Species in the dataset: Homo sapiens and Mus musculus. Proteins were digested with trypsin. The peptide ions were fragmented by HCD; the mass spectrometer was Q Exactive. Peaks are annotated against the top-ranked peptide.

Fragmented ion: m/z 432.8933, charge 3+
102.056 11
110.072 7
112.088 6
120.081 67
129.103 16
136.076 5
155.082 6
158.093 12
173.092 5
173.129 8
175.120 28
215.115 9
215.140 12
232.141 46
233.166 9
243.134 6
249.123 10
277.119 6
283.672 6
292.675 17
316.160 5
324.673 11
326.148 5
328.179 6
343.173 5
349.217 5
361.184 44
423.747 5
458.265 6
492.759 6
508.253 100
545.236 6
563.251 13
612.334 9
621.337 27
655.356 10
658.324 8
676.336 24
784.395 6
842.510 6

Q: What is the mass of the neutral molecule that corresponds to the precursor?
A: The neutral mass is 1295.658 Da, from (m/z − 1.00728) × 3.

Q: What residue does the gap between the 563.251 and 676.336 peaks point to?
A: Subtraction gives 113.085, which matches the residue mass of leucine or isoleucine (L/I) (113.084).

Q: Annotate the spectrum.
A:
y(1) +R: 175.120
y(2) +G: 232.141
y(3) +E: 361.184
y(4) +F: 508.253
y(5) +L: 621.337
b(5): 563.251
b(6) +L: 676.336
y(1)-17: 158.093
y(2)-17: 215.115
y(3)-18: 343.173
b(2)-64: 155.082
b(5)-18: 545.236
b(6)-64: 612.334
b(6)-18: 658.324
int FE-28: 249.123
int FE: 277.119
int KESL: 458.265
imm. E: 102.056
imm. R-17: 112.088
imm. F: 120.081

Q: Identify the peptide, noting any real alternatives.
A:
1. M(ox)AKESLLFEGR (prob. 99%)

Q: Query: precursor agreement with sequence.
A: That is an error of +2.8 ppm, since the calculated m/z is 432.8921.